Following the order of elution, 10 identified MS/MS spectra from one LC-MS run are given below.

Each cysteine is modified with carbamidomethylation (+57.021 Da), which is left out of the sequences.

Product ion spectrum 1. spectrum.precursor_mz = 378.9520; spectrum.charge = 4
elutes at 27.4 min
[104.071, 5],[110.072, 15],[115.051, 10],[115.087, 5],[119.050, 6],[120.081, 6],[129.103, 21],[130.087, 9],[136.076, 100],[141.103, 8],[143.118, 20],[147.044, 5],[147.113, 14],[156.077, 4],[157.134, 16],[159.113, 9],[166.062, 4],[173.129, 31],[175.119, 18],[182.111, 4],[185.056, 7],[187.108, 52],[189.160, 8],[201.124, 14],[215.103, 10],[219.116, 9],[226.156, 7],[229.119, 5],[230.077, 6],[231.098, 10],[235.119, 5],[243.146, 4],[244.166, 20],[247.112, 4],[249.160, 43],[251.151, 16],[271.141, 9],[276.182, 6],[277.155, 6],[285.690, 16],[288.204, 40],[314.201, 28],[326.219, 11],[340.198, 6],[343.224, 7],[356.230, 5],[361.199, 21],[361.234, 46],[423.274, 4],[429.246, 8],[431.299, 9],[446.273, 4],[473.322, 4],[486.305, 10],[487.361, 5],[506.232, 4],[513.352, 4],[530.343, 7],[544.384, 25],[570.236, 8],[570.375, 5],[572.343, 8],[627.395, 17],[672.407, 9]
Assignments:
y1 +K	147.113
y2 +P	244.166
y3 +K(+114.04)	486.305
y5 +SV	672.407
b2 +IH	251.151
b5 +GM(+15.99)D	570.236
y1-H2O	129.103
y1-NH3	130.087
y2-H2O	226.156
immonium H	110.072
Ranking:
  IHGM(+15.99)DASISVK(+114.04)PK 90%
Error: +1.5 ppm
Bonds covered: 6 of 12

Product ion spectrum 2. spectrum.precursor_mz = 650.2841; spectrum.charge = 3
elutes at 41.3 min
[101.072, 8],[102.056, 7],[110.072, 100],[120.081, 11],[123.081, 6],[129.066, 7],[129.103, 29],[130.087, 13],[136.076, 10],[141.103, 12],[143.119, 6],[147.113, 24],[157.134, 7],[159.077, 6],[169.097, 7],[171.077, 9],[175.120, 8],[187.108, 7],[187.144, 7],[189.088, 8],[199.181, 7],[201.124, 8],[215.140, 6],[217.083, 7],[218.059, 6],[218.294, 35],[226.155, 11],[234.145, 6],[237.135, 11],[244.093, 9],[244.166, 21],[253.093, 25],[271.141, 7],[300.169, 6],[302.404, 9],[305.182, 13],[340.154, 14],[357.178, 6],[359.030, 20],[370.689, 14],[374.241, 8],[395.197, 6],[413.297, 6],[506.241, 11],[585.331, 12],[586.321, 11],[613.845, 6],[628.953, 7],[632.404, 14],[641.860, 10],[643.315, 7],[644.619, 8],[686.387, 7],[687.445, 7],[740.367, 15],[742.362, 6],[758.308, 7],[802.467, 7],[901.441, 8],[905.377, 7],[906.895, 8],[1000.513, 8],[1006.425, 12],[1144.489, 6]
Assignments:
y1 +K	147.113
y2 +P	244.166
y6	758.308
y7 +F	905.377
y8 +T	1006.425
b2 +HD	253.093
y1-H2O	129.103
y1-NH3	130.087
y2-H2O	226.155
b7-CH4SO	742.362
p-CH4SO^3	628.953
immonium H	110.072
immonium F	120.081
Ranking:
  HDVM(+15.99)AHVHTFGHCCPK 90%
Error: +0.7 ppm
Bonds covered: 6 of 15

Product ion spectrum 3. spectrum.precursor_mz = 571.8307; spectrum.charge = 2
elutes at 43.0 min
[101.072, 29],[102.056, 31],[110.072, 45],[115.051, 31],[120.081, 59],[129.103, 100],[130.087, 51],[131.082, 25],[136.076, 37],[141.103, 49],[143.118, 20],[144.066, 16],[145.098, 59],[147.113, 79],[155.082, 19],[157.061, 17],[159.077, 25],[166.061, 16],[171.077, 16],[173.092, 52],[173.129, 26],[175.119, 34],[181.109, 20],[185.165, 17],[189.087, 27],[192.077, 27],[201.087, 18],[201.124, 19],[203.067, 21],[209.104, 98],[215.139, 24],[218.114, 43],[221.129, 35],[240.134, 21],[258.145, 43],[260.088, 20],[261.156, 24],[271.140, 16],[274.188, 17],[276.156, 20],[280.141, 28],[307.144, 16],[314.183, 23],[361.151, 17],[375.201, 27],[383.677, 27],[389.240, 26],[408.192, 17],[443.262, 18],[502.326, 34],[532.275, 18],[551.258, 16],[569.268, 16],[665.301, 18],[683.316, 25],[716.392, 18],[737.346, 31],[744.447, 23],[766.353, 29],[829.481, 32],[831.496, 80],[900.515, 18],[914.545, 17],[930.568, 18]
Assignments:
y1 +K	147.113
y2 +N	261.156
y3 +N	375.201
y6 +DLL	716.392
y7 +L	829.481
y8 +A	900.515
b2 +K(+114.04)A	314.183
y1-H2O	129.103
y1-NH3	130.087
Ranking:
  K(+114.04)ALDLLNNK 90%
Error: +1.2 ppm
Bonds covered: 6 of 8

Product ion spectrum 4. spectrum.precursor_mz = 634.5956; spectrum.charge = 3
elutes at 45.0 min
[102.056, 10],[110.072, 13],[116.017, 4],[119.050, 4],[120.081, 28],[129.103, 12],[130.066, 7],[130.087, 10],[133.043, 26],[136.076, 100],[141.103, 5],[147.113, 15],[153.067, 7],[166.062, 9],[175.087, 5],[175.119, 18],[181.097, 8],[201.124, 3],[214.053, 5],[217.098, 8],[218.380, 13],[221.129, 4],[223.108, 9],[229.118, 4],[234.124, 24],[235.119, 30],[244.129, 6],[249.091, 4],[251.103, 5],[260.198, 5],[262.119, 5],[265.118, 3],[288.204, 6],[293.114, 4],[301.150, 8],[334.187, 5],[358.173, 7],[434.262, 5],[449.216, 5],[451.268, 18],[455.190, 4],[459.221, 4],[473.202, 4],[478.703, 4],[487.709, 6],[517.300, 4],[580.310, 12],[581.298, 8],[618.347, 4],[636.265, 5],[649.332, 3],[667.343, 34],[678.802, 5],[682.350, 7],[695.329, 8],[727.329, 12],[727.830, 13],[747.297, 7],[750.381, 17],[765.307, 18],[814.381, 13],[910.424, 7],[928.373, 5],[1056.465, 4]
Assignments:
y1 +R	175.119
y2 +L	288.204
y3 +Y	451.268
y4 +E	580.310
y5 +S	667.343
y6 +M(+15.99)	814.381
y7^2 +C	487.709
b2 +K(+114.04)D	358.173
b3 +D	473.202
b4 +Y	636.265
b5 +E	765.307
b6 +Y	928.373
y5-H2O	649.332
y6-CH4SO	750.381
y7-H2O^2	478.703
b3-H2O	455.190
b5-H2O	747.297
immonium E	102.056
immonium C(cam)	133.043
immonium Y	136.076
Ranking:
  K(+114.04)DDYEYCM(+15.99)SEYLR 99%
Error: +2.2 ppm
Bonds covered: 11 of 12

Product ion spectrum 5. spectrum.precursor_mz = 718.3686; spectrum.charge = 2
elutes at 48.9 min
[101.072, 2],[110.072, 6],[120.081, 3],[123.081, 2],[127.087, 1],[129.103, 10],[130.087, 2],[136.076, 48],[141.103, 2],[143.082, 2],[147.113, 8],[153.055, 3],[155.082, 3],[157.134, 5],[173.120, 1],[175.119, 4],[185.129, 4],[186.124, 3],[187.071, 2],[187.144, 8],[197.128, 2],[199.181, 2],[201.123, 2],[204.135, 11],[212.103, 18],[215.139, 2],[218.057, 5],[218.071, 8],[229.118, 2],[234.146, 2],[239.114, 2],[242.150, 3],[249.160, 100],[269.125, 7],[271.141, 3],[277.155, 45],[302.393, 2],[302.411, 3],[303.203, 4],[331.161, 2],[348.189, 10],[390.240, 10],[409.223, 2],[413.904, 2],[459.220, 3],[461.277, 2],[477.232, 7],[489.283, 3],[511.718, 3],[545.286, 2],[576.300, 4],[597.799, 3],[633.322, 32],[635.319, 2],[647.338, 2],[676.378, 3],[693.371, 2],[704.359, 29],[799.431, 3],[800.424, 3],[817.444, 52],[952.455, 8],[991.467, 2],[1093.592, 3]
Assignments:
y1 +K	147.113
y2 +G	204.135
y3 +V	303.203
y4 +W	489.283
y6 +GF	693.371
y9 +GSD	952.455
y10^2 +K(+114.04)	597.799
y11^2 +V	647.338
b2 +AA	143.082
b3 +V	242.150
y1-H2O	129.103
y1-NH3	130.087
y2-H2O	186.124
immonium F	120.081
Ranking:
  AAVK(+114.04)GSDGFWVGK 90%
Error: -2.0 ppm
Bonds covered: 8 of 12

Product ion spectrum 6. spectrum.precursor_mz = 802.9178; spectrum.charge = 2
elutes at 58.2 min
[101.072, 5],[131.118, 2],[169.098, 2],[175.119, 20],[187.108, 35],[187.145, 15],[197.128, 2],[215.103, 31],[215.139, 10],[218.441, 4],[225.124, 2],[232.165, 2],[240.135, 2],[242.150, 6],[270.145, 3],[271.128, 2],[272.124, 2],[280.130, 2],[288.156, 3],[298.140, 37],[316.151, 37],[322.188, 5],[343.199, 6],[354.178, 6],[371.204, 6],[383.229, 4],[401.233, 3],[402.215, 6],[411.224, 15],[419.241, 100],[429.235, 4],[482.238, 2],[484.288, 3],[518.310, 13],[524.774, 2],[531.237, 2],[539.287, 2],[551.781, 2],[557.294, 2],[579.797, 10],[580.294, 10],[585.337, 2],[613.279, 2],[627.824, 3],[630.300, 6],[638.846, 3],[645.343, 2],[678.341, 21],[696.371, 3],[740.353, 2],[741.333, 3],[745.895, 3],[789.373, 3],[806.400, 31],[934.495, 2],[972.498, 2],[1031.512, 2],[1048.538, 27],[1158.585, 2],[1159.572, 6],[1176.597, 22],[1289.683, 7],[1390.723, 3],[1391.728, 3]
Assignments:
y1 +R	175.119
y2 +F	322.188
y3 +P	419.241
y4 +V	518.310
y5 +C	678.341
y6 +Q	806.400
y7 +K(+114.04)	1048.538
y7^2	524.774
y8 +Q	1176.597
y9 +L	1289.683
y9^2	645.343
y10 +T	1390.723
b2 +DV	215.103
b3 +T	316.151
b4 +L	429.235
b5 +Q	557.294
y3-H2O	401.233
y3-NH3	402.215
y6-NH3	789.373
y7-NH3	1031.512
y8-NH3	1159.572
y8-NH3^2	580.294
b3-H2O	298.140
b4-H2O	411.224
b5-H2O	539.287
a2	187.108
a3	288.156
TL-CO internal	187.145
VP internal	197.128
TL internal	215.139
LQ internal	242.150
TLQ internal	343.199
QK(+114.04) internal	371.204
LQK(+114.04) internal	484.288
K(+114.04)QC internal	531.237
TLQK(+114.04) internal	585.337
K(+114.04)QCV internal	630.300
immonium Q	101.072
y10+i	1391.728
Ranking:
  DVTLQK(+114.04)QCVPFR 99%
Error: +4.4 ppm
Bonds covered: 10 of 11

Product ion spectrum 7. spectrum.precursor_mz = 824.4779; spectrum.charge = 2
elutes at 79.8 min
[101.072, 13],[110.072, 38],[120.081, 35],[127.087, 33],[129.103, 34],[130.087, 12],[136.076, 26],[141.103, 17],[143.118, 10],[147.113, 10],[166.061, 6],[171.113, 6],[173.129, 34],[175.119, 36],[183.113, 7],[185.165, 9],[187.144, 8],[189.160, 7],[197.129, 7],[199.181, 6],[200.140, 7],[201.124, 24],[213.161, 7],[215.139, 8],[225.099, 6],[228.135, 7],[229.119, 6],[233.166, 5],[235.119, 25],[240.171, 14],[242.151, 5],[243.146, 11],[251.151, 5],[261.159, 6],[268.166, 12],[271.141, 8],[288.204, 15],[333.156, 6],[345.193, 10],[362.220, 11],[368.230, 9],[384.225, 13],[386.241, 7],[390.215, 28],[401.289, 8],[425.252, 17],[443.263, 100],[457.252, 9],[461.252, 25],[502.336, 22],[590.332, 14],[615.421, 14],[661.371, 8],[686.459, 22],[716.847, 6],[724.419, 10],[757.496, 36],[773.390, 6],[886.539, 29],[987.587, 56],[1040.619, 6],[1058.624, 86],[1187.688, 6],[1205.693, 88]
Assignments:
y1 +R	175.119
y2 +L	288.204
y3 +I	401.289
y4 +T	502.336
y5 +I	615.421
y6 +A	686.459
y7 +A	757.496
y8 +E	886.539
y9 +T	987.587
y10 +A	1058.624
y11 +F	1205.693
y12^2 +K(+114.04)	724.419
b2 +SL	201.124
b3 +K(+114.04)	443.263
b4 +F	590.332
b5 +A	661.371
y10-H2O	1040.619
y11-H2O	1187.688
b2-H2O	183.113
b3-H2O	425.252
a2	173.129
IT-CO internal	187.144
IT-H2O internal	197.129
IT internal	215.139
K(+114.04)F-CO internal	362.220
K(+114.04)F internal	390.215
K(+114.04)FA internal	461.252
immonium F	120.081
Ranking:
  SLK(+114.04)FATEAAITILR 99%
Error: +3.5 ppm
Bonds covered: 12 of 13

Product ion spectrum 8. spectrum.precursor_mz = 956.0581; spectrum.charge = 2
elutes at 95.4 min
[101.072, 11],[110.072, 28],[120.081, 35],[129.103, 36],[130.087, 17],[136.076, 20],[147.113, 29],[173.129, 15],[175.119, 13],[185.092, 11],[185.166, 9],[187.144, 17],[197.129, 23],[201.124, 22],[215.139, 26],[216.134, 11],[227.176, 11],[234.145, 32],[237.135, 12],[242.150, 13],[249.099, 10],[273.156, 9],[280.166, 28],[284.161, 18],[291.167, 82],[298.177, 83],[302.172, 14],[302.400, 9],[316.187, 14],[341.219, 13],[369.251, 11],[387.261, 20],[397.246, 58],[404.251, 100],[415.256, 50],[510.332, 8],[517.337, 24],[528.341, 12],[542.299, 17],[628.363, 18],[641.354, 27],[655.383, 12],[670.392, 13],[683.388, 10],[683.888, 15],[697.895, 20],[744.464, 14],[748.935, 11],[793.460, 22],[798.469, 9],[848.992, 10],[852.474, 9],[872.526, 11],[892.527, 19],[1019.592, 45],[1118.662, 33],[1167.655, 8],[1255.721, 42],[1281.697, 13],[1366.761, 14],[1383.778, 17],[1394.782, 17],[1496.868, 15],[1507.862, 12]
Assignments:
y1 +K	147.113
y2 +S	234.145
y3 +G	291.167
y4 +L	404.251
y5 +I	517.337
y7 +NL	744.464
y8 +Q	872.526
y9 +F	1019.592
y10 +V	1118.662
y11 +H	1255.721
y11^2	628.363
y12 +Q	1383.778
y13 +I	1496.868
y13^2	748.935
y14^2 +V	798.469
y15^2 +T	848.992
b2 +IT	215.139
b3 +T	316.187
b4 +V	415.256
b5 +I	528.341
b7 +QH	793.460
b8 +V	892.527
b10 +FQ	1167.655
b11 +N	1281.697
b11^2	641.354
b12 +L	1394.782
b12^2	697.895
b13 +I	1507.862
y1-H2O	129.103
y1-NH3	130.087
y2-H2O	216.134
y3-H2O	273.156
y12-NH3	1366.761
y12-H2O^2	683.388
b2-H2O	197.129
b3-H2O	298.177
b4-H2O	397.246
b5-H2O	510.332
a2	187.144
a4	387.261
TV-CO internal	173.129
TV internal	201.124
LI internal	227.176
HV internal	237.135
IQ internal	242.150
TTV-H2O internal	284.161
TTV internal	302.172
VIQ internal	341.219
immonium Q	101.072
immonium H	110.072
immonium F	120.081
y12-H2O^2+i	683.888
Ranking:
  ITTVIQHVFQNLILGSK 99%
Error: +1.4 ppm
Bonds covered: 15 of 16

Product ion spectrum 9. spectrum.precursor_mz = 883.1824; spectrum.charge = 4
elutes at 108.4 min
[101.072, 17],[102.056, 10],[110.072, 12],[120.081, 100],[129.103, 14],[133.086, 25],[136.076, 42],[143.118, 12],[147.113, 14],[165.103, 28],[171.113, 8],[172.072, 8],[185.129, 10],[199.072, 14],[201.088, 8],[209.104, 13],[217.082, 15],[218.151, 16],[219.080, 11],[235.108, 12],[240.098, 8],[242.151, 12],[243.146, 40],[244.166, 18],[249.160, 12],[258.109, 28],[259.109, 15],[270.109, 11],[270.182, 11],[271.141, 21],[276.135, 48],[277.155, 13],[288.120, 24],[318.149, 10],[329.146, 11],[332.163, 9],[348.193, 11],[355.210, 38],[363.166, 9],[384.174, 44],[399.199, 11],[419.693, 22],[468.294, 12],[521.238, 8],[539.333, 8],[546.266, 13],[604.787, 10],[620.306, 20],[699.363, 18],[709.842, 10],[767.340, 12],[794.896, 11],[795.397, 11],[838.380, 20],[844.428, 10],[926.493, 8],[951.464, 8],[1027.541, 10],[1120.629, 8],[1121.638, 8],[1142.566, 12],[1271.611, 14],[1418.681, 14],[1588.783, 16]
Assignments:
y1 +K	147.113
y2 +A	218.151
y3 +H	355.210
y4 +I	468.294
y5 +A	539.333
y6 +C	699.363
y8 +NL	926.493
y9 +T	1027.541
y10 +D	1142.566
y11 +E	1271.611
y12 +F	1418.681
y12^2	709.842
y14 +GL	1588.783
y14^2	794.896
y15^2 +V	844.428
b2 +FQ	276.135
b3 +S	363.166
b5 +SA	521.238
b6 +V	620.306
b7 +M(+15.99)	767.340
b8 +A	838.380
b9 +L	951.464
y1-H2O	129.103
b2-NH3	259.109
AV-CO internal	143.118
AV internal	171.113
AL internal	185.129
SE-H2O internal	199.072
EA internal	201.088
HA internal	209.104
SE internal	217.082
M(+15.99)A internal	219.080
AY internal	235.108
QE-H2O internal	240.098
LQ internal	242.151
YL-CO internal	249.160
QE internal	258.109
EAS-H2O internal	270.109
LVG internal	270.182
YL internal	277.155
EAS internal	288.120
AVM(+15.99) internal	318.149
QEA internal	329.146
M(+15.99)AL internal	332.163
AYL internal	348.193
immonium Q	101.072
immonium E	102.056
immonium H	110.072
immonium F	120.081
immonium Y	136.076
y14^2+i	795.397
Ranking:
  FQSSAVM(+15.99)ALQEASEAYLVGLFEDTNLCAIHAK 99%
Error: +2.8 ppm
Bonds covered: 20 of 31

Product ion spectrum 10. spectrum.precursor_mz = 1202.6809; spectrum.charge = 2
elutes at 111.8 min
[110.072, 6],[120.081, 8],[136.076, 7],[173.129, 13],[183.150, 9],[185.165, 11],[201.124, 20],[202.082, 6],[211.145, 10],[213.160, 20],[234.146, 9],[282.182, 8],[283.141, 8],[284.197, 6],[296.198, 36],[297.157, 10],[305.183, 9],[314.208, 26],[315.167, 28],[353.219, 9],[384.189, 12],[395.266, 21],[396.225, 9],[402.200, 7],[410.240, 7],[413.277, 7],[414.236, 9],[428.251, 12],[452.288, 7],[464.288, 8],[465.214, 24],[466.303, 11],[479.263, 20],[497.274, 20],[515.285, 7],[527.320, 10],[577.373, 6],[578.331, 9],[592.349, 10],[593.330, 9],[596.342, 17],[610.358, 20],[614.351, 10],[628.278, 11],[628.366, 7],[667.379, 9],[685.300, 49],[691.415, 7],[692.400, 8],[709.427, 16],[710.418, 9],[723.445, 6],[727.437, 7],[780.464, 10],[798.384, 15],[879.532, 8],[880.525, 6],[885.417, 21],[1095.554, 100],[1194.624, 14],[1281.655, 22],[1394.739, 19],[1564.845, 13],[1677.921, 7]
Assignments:
y2 +SK	234.146
y3 +A	305.183
y4 +C	465.214
y5 +Y	628.278
y6 +G	685.300
y7 +I	798.384
y8 +S	885.417
y10 +PL	1095.554
y11 +V	1194.624
y12 +S	1281.655
y13 +I	1394.739
y15 +GI	1564.845
y16 +L	1677.921
b2 +IV	213.160
b3 +T	314.208
b4 +V	413.277
b5 +N	527.320
b6 +S	614.351
b7 +I	727.437
b3-H2O	296.198
b4-H2O	395.266
b6-H2O	596.342
b7-H2O	709.427
b7-NH3	710.418
b9-H2O	879.532
b9-NH3	880.525
a2	185.165
VT-CO internal	173.129
PL-CO internal	183.150
VT internal	201.124
NS internal	202.082
PL internal	211.145
ILG internal	284.197
TVN-H2O internal	297.157
TVN internal	315.167
TVNS internal	402.200
VTVN internal	414.236
NSIL internal	428.251
immonium Y	136.076
Ranking:
  IVTVNSILGIISVPLSIGYCASK 99%
Error: +1.1 ppm
Bonds covered: 18 of 22

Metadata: The sample derives from Homo sapiens. Sample conditions: strain: U2OS; material: cells; treatment: MG132 (proteasome inhibitor); dose: 10 µM; time: 4 h; medium: DMEM with 10% fetal bovine serum; extract: diGly (K-ε-GG) antibody enrichment; fraction: pool P1. Proteolytic enzyme: trypsin. MS2 spectra: HCD, acquired on Q Exactive.